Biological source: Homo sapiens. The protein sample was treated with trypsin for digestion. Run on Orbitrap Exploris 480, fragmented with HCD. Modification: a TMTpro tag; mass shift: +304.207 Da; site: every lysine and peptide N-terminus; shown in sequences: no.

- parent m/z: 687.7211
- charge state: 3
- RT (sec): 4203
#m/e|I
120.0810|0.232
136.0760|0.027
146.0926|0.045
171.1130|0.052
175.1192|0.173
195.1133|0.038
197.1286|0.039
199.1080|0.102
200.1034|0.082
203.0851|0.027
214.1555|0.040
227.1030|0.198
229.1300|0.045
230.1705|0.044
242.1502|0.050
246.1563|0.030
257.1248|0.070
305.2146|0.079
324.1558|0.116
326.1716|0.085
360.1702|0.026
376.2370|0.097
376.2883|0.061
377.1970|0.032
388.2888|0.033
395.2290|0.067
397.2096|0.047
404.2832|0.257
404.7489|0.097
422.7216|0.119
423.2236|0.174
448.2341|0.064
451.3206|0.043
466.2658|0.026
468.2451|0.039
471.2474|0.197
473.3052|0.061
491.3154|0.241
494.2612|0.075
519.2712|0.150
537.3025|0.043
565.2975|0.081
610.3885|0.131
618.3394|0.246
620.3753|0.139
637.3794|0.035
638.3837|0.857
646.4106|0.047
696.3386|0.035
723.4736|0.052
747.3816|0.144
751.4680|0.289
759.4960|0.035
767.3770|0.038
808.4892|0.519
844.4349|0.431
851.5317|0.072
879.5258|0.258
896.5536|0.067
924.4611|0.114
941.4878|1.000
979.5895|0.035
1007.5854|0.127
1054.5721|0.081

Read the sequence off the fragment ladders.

Precursor m/z 687.7211, charge 3+, neutral mass 2060.141 Da.

y ladder (C-terminus first), start = water + proton (19.018):
y1 175.1192: +156.1014 = R
y2 246.1563: +71.0371 = A
y3 377.1970: +131.0407 = M
y4 448.2341: +71.0371 = A
y5 519.2712: +71.0371 = A
y6 618.3394: +99.0682 = V
y7 747.3816: +129.0422 = E
y8 844.4349: +97.0533 = P
y9 941.4878: +97.0529 = P
y10 1054.5721: +113.0843 = L/I
MH+ exceeds the last y ion by 1006.58, corresponding to a stretch that the mass alone does not identify

Take a proton (1.007) as the start and read the b series from the N-terminus:
b1 404.2832: +403.2759 = V with the terminal +304.21
b2 491.3154: +87.0322 = S
b3 638.3837: +147.0683 = F
b4 751.4680: +113.0843 = L/I
b5 808.4892: +57.0212 = G
b6 879.5258: +71.0366 = A
b7 1007.5854: +128.0596 = Q

The peptide comes out as VSFLGAQLPPEVAAMAR, calculated mass 2060.141 Da. Caveat: nothing in these steps tells L from I.

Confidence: 0.99
Annotation: [(941.4878, "y9+"), (638.3837, "b3+"), (808.4892, "b5+"), (844.4349, "y8+"), (751.4680, "b4+"), (879.5258, "b6+"), (404.2832, "b1+"), (618.3394, "y6+"), (491.3154, "b2+"), (120.0810, "Imm-F"), (227.1030, "int PE"), (471.2474, "y9++"), (423.2236, "int PPEV"), (175.1192, "y1+"), (519.2712, "y5+"), (747.3816, "y7+"), (620.3753, "b3-H2O+"), (610.3885, "a3+"), (1007.5854, "b7+"), (422.7216, "y8++"), (324.1558, "int PPE"), (924.4611, "y9-NH3+"), (199.1080, "int PE-CO"), (326.1716, "int PEV"), (200.1034, "int AQ"), (565.2975, "int PPEVAA"), (1054.5721, "y10+"), (305.2146, "whole tag"), (494.2612, "int PPEVA"), (851.5317, "a6+"), (257.1248, "int GAQ"), (448.2341, "y4+"), (473.3052, "b2-H2O+"), (376.2883, "a1+"), (171.1130, "int LG"), (723.4736, "a4+"), (242.1502, "int QL"), (397.2096, "int PEVA"), (229.1300, "y2-NH3+"), (214.1555, "int QL-CO"), (468.2451, "int PEVAA"), (195.1133, "int PP"), (979.5895, "a7+"), (377.1970, "y3+"), (246.1563, "y2+"), (203.0851, "int AM"), (360.1702, "y3-NH3+")]